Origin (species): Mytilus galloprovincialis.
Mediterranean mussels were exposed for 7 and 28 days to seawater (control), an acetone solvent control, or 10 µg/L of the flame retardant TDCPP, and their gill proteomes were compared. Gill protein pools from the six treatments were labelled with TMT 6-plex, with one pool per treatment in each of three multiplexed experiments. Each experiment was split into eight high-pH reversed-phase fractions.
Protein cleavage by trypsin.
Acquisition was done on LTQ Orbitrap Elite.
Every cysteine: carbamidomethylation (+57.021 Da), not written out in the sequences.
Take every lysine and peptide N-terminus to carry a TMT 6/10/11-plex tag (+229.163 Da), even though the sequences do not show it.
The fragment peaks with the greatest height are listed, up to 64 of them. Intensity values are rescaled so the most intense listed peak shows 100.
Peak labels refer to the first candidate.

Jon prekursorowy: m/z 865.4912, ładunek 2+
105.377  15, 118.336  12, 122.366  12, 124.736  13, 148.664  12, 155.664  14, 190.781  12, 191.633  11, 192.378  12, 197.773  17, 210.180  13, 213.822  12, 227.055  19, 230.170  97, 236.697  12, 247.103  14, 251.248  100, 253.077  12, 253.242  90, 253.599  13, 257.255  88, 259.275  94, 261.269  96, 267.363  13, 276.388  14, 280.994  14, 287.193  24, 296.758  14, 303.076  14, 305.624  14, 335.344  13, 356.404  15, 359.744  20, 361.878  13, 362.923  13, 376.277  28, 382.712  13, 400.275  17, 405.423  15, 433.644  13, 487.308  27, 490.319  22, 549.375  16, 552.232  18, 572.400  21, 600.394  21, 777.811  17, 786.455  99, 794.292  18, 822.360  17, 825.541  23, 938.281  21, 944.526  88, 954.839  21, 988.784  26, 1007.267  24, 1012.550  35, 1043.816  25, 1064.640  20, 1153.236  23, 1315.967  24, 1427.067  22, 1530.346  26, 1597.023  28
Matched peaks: 376.28 [y1]; 490.32 [y2]; 944.53 [y6]; 287.19 [b1]; 400.28 [b2]; 487.31 [b3]; 600.39 [b4]; 786.46 [b6]; 1012.55 [b8]; 572.40 [a4]; 230.17 [tag ion]
Potential peptides: {"GLSLADPEIDNK": "99%"}
Modifications: only the fixed ones
Monoisotopic mass: 1728.9664 Da
Error: +0.9 ppm
Intensity explained: 28%
Bond coverage: 8 of 11
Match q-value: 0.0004
Protein's organism: Mytilus galloprovincialis
Precursor neutral mass: 1728.968 Da
Residues the ladder does not order: A5-D6, P7-E8, I9-D10